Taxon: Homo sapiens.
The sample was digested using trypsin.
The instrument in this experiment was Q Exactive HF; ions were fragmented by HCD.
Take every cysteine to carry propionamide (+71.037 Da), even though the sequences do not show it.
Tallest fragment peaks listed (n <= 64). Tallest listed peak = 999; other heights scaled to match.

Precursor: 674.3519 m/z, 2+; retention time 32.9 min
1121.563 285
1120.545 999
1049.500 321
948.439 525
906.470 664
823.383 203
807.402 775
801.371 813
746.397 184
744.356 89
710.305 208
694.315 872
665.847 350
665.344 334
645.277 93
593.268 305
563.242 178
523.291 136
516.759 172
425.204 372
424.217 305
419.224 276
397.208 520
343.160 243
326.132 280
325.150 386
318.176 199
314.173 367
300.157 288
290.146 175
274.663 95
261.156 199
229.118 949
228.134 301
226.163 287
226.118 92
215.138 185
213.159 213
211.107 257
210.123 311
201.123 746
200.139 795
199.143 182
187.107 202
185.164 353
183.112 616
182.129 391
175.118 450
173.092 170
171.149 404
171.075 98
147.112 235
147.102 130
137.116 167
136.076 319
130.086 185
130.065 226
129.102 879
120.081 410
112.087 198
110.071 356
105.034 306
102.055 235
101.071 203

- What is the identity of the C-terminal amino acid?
  Lysine, written K.

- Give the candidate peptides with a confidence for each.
  1. QVDVVITCTGNK (near certain)

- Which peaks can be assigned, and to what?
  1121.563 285 unknown
1120.545 999 unknown
1049.500 321 unknown
948.439 525 unknown
906.470 664 y8
823.383 203 unknown
807.402 775 y7
801.371 813 unknown
746.397 184 unknown
744.356 89 unknown
710.305 208 unknown
694.315 872 y6
665.847 350 precursor-H2O++ M+1
665.344 334 precursor-H2O++
645.277 93 unknown
593.268 305 y5
563.242 178 unknown
523.291 136 b5-H2O
516.759 172 unknown
425.204 372 b4-NH3
424.217 305 b4-H2O
419.224 276 y4
397.208 520 unknown
343.160 243 b3
326.132 280 b3-NH3
325.150 386 b3-H2O
318.176 199 y3
314.173 367 internal-VDV
300.157 288 unknown
290.146 175 unknown
274.663 95 unknown
261.156 199 y2
229.118 949 unknown
228.134 301 b2
226.163 287 unknown
226.118 92 unknown
215.138 185 internal-IT
213.159 213 internal-VI
211.107 257 b2-NH3
210.123 311 b2-H2O
201.123 746 unknown
200.139 795 a2
199.143 182 internal-VV
187.107 202 unknown
185.164 353 internal-VI-CO
183.112 616 unknown
182.129 391 unknown
175.118 450 unknown
173.092 170 unknown
171.149 404 internal-VV-CO
171.075 98 unknown
147.112 235 y1
147.102 130 unknown
137.116 167 unknown
136.076 319 unknown
130.086 185 y1-NH3
130.065 226 unknown
129.102 879 y1-H2O
120.081 410 unknown
112.087 198 unknown
110.071 356 unknown
105.034 306 unknown
102.055 235 unknown
101.071 203 a1

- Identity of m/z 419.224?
  m/z: 419.224 | Ion: y4 | Description: the last 4 residues (TGNK), charge 1+

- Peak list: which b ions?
  b2 and b3.

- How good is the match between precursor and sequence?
  The calculated m/z equals 674.3505; accordingly, the error equals +2.1 ppm.

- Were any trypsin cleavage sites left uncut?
  There are none.